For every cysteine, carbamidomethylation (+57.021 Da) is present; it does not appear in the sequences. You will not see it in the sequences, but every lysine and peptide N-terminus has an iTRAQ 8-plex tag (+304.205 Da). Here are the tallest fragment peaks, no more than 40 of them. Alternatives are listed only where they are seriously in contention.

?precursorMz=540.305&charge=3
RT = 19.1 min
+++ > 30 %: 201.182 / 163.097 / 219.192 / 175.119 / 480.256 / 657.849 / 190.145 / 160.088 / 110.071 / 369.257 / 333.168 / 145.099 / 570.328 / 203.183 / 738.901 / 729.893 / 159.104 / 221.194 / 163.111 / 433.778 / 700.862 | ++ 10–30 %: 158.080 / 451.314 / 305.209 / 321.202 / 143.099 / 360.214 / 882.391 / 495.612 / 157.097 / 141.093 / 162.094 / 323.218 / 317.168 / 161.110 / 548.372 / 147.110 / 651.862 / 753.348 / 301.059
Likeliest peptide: KEASDYAAR (confident)
Mods: only the fixed ones
Calculated mass: 1617.8936 Da
Explained intensity: 22%
Protein: Exosome complex component RRP45 (C7M84_012188, A0A423SZA4)
Residues: 542-550
Organism: Penaeus vannamei
Measured neutral mass: 1617.893 Da
Residues whose order the peaks leave open: A3-D5
Fragment assignments:
y1 +R	175.119
y4 +YAA	480.256
y7 +ASD	753.348
y8 +E	882.391
b1++ +K	369.257
b2++ +E	433.778
b5++ +ASD	570.328
b6++ +Y	651.862
intact tag	305.209

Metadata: The sample was obtained from Penaeus vannamei. Experimental condition: material: hepatopancreas; treatment: white spot syndrome virus infection; time: 12 h post infection. Protein digestion was performed with trypsin. Source instrument: Q Exactive HF.